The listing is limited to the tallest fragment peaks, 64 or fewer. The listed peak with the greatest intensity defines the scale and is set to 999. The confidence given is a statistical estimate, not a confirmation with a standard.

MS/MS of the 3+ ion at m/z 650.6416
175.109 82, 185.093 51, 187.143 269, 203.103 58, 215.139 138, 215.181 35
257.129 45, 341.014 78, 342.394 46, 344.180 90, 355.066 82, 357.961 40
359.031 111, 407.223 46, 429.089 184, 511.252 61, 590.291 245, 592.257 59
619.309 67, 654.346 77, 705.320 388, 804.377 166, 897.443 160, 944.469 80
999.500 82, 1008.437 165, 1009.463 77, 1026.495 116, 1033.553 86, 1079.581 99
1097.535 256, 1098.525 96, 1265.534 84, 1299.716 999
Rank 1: TLEIEVEQGM(ox)VDGQETR [0.99]
PTMs: oxidation on M10 | Formula: C79H132N22O33S | Calculated mass: 1948.9048 Da | Error: -0.9 ppm | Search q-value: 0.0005 | Organism: Drosophila melanogaster | Precursor neutral mass: 1948.903 Da | Order taken from the database: T1-L2, I4-V6, E7-Q8, G13-R17
Ion assignments: {"187.14": "a2", "215.14": "b2", "344.18": "b3", "590.29": "y5", "705.32": "y6", "804.38": "y7", "999.50": "b9", "1008.44": "y9", "1265.53": "y11"}

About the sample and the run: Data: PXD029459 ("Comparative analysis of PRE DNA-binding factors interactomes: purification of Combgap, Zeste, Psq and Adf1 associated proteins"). The sample was sourced from Drosophila melanogaster. Conditions of this sample: strain: S2 cells; material: nuclear extract; extract: immunoprecipitation eluate. Protease: trypsin. The data come from Orbitrap Fusion Lumos.